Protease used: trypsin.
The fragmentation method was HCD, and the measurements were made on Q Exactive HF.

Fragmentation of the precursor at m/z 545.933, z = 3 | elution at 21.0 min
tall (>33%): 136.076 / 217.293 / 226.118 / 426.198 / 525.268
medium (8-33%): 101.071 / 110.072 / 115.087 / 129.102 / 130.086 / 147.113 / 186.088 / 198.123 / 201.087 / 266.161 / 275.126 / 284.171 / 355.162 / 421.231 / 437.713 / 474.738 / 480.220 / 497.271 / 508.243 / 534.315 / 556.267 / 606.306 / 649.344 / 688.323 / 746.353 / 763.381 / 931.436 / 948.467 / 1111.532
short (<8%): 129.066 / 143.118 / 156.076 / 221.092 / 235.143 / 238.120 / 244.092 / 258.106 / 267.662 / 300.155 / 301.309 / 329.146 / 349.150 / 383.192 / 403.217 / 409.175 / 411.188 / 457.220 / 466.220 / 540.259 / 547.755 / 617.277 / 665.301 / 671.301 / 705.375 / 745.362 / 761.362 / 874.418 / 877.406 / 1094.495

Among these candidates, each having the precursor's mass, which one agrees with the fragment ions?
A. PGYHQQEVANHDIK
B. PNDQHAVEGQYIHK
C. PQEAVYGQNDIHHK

C (PQEAVYGQNDIHHK). Tally of matched b and y ions: 1 for A, 2 for B and 17 for C.

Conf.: firm
Interpreted peaks: 101.071 imm Q, 110.072 imm H, 129.102 y1-H2O, 130.086 y1-NH3, 136.076 imm Y, 147.113 y1, 186.088 GQ internal, 198.123 a2, 201.087 EA internal, 221.092 YG internal, 226.118 b2, 258.106 QE internal, 266.161 y2-H2O, 267.662 y4^2, 275.126 HH internal, 284.171 y2, 300.155 EAV internal, 329.146 QEA internal, 349.150 YGQ internal, 355.162 b3, 409.175 b4-NH3, 421.231 y3, 426.198 b4, 437.713 y7-NH3^2, 466.220 y8-NH3^2, 474.738 y8^2, 480.220 NDIH internal, 497.271 a5, 508.243 b5-NH3, 525.268 b5, 534.315 y4, 540.259 precursor-NH3^3, 547.755 y9-NH3^2, 556.267 y9^2, 649.344 y5, 671.301 b6-NH3, 688.323 b6, 745.362 b7, 746.353 y6-NH3, 761.362 y13-NH3^2, 763.381 y6, 874.418 y7-NH3, 931.436 y8-NH3, 948.467 y8, 1094.495 y9-NH3, 1111.532 y9